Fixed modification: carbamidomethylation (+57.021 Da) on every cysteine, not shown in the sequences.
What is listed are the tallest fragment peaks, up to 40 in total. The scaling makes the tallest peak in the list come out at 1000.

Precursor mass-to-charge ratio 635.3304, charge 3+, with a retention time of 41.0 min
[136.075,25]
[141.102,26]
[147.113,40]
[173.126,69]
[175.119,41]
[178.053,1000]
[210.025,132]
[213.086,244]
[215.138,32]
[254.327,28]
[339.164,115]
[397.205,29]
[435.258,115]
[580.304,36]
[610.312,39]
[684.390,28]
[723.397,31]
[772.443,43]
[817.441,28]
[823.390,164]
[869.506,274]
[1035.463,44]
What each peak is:
y1 +K	147.11
y7	772.44
y8 +P	869.51
y8^2	435.26
b5	580.30
b7 +EN	823.39
b9 +PD	1035.46
y6-17	684.39
a2	173.13
int(PAEV)	397.21
int(PAEVNV)	610.31
Match: SLLHEENPDPAEVNVLK [strong, 90%]
Modifications: none
Elemental formula: C83H134N22O29
Theoretical neutral mass: 1902.9687 Da
Neutral mass: 1902.969 Da
Order not shown by the fragments: S1-E5, E6-N7, P8-D9, A11-L16

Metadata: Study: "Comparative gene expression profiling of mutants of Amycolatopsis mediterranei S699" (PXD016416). The material is from Amycolatopsis mediterranei S699. Conditions of this sample: material: cells. Proteins were subjected to digestion with trypsin. Measurements were performed with Q Exactive as the instrument.